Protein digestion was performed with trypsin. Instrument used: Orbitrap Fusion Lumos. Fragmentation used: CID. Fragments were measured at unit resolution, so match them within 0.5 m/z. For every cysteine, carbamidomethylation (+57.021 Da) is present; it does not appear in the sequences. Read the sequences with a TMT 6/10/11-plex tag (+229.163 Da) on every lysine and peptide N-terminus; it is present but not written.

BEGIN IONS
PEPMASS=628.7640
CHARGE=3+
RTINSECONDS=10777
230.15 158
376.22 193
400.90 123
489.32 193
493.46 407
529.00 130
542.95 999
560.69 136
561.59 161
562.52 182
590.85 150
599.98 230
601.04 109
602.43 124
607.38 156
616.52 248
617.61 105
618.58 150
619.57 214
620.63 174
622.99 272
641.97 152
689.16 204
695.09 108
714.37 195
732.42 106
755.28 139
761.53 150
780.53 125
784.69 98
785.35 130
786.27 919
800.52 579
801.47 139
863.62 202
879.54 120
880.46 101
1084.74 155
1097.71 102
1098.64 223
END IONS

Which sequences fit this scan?
LKITAVPTLLK (secure)

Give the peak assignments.
y1 = 376.22 | y2 = 489.32 | y3 = 602.43 | y5 = 800.52 | y5²⁺ = 400.90 | b5²⁺ = 493.46 | b6 = 1084.74 | b6²⁺ = 542.95 | b8²⁺ = 641.97 | b10²⁺ = 755.28 | prec-H2O³⁺ = 622.99 | y5 M+1 = 801.47